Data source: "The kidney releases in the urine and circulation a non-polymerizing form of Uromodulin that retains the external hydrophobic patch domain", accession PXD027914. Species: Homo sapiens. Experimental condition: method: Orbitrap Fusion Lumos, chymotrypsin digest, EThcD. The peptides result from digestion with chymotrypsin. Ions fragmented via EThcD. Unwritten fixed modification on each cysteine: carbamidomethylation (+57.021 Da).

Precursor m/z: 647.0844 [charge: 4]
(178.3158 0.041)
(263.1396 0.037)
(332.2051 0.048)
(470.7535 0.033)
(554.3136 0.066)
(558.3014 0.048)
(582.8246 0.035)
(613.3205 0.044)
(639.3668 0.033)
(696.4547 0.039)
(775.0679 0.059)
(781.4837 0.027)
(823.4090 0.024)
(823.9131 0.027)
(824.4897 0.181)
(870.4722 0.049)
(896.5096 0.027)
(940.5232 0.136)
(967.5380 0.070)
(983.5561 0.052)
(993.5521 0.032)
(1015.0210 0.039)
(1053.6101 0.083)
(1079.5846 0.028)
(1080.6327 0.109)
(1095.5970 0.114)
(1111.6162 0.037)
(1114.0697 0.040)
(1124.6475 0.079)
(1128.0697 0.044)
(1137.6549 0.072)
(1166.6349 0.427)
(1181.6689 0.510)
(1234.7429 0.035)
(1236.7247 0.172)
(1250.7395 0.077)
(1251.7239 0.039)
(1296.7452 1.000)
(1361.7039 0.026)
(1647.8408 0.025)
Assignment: RGTEPEPRDGIEPGHIPGTVNIPF
Conf.: 90%
Competing matches: -
Modified residues: none; Calculated monoisotopic mass: 2584.3034 Da; Bond coverage: 7 of 23; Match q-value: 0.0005; Source protein: 3-mercaptopyruvate sulfurtransferase (MPST, P25325); Residues: 190-213; Measured neutral mass: 2584.308 Da; Residues whose order the peaks leave open: R1-T3, E4-P5, E6-R8, D9-I11, E12-H15, I16-N21, P23-F24
Explained peaks: 263.1396 [y2]; 332.2051 [c3]; 470.7535 [c8++]; 558.3014 [c5]; 613.3205 [c11++]; 775.0679 [b22+++]; 823.4090 [c15++]; 823.9131 [c15++ 13C]; 940.5232 [y9-NH3]; 1015.0210 [z19++]; 1114.0697 [c21++]; 1128.0697 [z21++]; 1361.7039 [z13]; 1647.8408 [z16+H]